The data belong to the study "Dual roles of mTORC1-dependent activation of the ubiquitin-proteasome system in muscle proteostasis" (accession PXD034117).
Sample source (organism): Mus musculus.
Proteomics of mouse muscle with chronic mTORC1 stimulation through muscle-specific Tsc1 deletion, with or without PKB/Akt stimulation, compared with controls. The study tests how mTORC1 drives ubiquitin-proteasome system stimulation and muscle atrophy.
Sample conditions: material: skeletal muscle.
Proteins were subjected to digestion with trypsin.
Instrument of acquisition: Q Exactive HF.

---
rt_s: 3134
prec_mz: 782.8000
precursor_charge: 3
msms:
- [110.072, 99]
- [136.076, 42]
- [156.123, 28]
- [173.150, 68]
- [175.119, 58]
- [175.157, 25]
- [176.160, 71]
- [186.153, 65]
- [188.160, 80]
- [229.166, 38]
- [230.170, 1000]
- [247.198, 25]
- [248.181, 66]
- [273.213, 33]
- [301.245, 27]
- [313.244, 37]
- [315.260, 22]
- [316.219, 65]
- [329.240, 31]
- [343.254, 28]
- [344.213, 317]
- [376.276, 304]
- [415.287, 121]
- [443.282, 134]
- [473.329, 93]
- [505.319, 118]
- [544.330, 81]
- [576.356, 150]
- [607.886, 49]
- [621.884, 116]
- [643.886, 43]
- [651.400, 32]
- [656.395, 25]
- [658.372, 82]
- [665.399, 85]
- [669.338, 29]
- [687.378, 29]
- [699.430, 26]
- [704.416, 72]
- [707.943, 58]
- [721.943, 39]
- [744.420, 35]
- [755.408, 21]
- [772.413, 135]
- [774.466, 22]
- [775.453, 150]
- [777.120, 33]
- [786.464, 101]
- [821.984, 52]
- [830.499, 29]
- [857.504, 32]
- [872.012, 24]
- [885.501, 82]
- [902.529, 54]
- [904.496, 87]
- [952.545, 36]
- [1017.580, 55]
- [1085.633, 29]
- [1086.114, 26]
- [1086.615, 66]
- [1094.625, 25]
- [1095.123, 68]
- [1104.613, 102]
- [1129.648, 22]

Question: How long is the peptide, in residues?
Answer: The peptide has 15 residues.

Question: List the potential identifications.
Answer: (tmt)-NVTNNLK(tmt)SLEAQAEK(tmt) (90%)

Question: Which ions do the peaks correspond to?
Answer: 376.276 -> y1; 505.319 -> y2; 576.356 -> y3; 704.416 -> y4; 775.453 -> y5; 904.496 -> y6; 1017.580 -> y7; 1104.613 -> y8; 952.545 -> y13++; 344.213 -> b1; 443.282 -> b2; 544.330 -> b3; 658.372 -> b4; 772.413 -> b5; 885.501 -> b6; 621.884 -> b7++; 665.399 -> b8++; 721.943 -> b9++; 786.464 -> b10++; 821.984 -> b11++; 656.395 -> b8-H2O++; 316.219 -> a1; 415.287 -> a2; 744.420 -> a5; 857.504 -> a6; 777.120 -> parent-NH3+++; 230.170 -> intact tag

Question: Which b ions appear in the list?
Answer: b1, b2, b3, b4, b5, b6, b7, b8, b9, b10 and b11.

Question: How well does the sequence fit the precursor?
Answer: Using the theoretical m/z of 782.7914, one obtains an error of +11.0 ppm.